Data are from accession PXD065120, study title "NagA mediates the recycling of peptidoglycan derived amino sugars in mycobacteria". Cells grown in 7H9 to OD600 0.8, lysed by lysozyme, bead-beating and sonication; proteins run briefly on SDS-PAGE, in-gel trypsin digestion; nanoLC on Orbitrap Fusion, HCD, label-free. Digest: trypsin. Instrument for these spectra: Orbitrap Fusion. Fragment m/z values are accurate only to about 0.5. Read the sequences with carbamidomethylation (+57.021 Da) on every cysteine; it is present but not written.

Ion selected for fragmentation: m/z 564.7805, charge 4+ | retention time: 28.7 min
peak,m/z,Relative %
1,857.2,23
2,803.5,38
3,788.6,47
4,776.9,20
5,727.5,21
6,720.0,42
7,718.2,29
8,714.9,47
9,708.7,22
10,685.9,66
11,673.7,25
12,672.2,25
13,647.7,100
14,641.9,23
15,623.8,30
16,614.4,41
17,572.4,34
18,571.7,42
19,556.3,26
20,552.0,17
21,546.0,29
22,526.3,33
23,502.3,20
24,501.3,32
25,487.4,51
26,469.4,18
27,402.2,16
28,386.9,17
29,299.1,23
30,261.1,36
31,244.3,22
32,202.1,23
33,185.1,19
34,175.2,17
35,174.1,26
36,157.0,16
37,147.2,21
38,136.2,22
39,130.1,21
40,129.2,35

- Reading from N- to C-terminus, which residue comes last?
  The residue is lysine (K).

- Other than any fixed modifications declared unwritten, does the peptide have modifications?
  No.

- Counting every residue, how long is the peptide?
  21 residues in total.

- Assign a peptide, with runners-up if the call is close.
  NSDAGVHHEVLRPEDIPEGGK
Confidence: 0.99

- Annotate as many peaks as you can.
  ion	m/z
y1-H2O+	129.2
y1+	147.2
a2+	174.1
b2-NH3+	185.1
b2+	202.1
y3+	261.1
b3-H2O+	299.1
y5+	487.4
y14+++ or b6-H2O+	526.3
y18+++	647.7
y19+++	685.9
y20+++	714.9
y13++	720.0
y14++	788.6
y15++	857.2